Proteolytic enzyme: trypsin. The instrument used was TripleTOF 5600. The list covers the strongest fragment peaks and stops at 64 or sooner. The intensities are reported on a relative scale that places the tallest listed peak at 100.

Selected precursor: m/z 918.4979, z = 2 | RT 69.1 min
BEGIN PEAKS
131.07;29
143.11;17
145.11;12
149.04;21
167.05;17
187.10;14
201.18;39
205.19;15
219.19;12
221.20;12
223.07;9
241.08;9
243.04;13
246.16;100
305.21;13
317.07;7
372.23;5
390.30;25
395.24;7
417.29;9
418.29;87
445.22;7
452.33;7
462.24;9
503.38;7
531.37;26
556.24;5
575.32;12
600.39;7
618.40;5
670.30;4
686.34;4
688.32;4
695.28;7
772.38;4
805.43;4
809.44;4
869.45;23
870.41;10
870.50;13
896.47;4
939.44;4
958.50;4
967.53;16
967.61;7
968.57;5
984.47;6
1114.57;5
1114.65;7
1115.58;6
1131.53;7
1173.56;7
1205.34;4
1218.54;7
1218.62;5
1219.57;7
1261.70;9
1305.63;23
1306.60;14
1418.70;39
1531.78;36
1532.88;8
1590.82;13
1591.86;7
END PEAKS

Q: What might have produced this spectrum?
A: (+304.21)-LLSSFDFFLTDAR
Conf.: 99%

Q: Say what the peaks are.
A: 246.16 -> y2 +AR | 575.32 -> y5 +LTD | 869.45 -> y7 +FF | 984.47 -> y8 +D | 1131.53 -> y9 +F | 1305.63 -> y11 +SS | 1418.70 -> y12 +L | 418.29 -> b1 +(+304.21)-L | 531.37 -> b2 +L | 967.53 -> b6 | 1590.82 -> b11 | 600.39 -> b3-H2O | 390.30 -> a1 | 503.38 -> a2

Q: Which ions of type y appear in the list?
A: y2, y5, y7, y8, y9, y11 and y12.

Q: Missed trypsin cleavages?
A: None present.